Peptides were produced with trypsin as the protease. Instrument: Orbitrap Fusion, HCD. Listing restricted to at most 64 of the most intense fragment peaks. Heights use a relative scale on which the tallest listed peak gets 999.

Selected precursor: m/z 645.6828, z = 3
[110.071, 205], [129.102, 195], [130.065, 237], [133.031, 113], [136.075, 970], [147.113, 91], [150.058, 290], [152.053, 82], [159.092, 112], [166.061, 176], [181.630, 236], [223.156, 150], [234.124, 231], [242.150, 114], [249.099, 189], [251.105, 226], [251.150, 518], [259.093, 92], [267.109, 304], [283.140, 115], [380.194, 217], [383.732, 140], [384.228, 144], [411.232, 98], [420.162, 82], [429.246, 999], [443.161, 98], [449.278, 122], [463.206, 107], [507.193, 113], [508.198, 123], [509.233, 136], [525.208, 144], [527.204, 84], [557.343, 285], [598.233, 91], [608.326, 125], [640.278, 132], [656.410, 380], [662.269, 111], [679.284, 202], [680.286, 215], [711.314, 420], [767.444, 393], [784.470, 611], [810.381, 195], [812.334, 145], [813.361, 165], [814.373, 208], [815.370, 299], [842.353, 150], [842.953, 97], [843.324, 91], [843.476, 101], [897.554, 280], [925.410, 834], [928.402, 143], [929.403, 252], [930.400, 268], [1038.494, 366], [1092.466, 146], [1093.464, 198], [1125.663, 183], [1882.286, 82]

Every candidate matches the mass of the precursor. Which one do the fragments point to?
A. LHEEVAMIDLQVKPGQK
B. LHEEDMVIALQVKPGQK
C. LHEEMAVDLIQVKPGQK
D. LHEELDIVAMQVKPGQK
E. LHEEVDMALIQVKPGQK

C, namely LHEEMAVDLIQVKPGQK. Match counts for b and y ions: 14 for A, 12 for B, 18 for C, 9 for D and 14 for E.

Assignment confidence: 99%
Annotation:
147.11	y1
429.25	y4
557.34	y5
656.41	y6
784.47	y7
897.55	y8
449.28	y8++
1125.66	y10
842.95	y15++
251.15	b2
380.19	b3
509.23	b4
640.28	b5
711.31	b6
810.38	b7
925.41	b8
463.21	b8++
1038.49	b9
129.10	y1-H2O
411.23	y4-H2O
767.44	y7-NH3
384.23	y7-NH3++
223.16	a2
242.15	internal IQ
249.10	internal HE-H2O
259.09	internal EE
267.11	internal HE
283.14	internal PGQ
110.07	imm(H)